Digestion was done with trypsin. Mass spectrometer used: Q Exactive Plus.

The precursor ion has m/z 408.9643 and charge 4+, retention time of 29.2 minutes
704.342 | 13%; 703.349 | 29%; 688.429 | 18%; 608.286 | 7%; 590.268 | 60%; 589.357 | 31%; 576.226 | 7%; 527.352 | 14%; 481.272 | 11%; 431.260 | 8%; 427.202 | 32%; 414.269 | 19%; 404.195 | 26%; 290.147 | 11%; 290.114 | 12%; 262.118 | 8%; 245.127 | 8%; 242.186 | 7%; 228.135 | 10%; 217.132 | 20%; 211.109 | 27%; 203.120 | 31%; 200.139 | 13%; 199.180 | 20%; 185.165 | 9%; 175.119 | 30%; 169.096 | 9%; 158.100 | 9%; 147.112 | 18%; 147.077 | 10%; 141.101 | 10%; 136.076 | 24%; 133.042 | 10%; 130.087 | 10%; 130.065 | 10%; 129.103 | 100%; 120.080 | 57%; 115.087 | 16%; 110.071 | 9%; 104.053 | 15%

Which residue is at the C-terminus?
Arginine [R].

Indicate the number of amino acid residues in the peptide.
Peptide length = 13 residues.

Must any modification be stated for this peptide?
Yes, the peptide carries carbamidomethylation on C6.

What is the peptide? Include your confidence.
- LKPFGC(cam)NLLYHDR (confidence 99%)

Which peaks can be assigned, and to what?
- y4, 590.27
- Imm-F, 120.08
- y3, 427.20
- y1, 175.12
- b6, 703.35
- Imm-Y, 136.08
- y2, 290.15
- Imm-C(cam), 133.04
- Imm-H, 110.07
- internal PFGC(cam)N, 576.23
- b2, 242.19

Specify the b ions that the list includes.
b2 and b6.

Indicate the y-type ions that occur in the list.
y1, y2, y3 and y4.

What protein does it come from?
Formate dehydrogenase, chloroplastic/mitochondrial (FDH1, Q9S7E4), residues 216 to 228; number of other genes with the same peptide: 2.